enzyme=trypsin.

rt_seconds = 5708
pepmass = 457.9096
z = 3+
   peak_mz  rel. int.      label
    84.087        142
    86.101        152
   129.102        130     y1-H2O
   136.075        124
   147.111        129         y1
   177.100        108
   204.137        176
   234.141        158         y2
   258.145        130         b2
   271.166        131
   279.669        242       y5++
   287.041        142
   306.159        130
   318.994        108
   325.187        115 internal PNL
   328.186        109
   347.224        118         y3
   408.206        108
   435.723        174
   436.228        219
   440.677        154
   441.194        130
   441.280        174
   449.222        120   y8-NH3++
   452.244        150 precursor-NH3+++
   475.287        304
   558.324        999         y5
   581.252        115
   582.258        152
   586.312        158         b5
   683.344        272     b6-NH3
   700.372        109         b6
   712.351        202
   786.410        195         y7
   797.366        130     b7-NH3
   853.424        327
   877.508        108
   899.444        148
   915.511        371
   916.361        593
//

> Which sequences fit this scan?
  KESLQNNPNLSK	0.99

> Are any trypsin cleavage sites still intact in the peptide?
1, after K1.

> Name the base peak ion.
The ion y5 accounts for m/z 558.324: the last 5 residues (PNLSK), charge 1+.

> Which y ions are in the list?
y1, y2, y3, y5 and y7.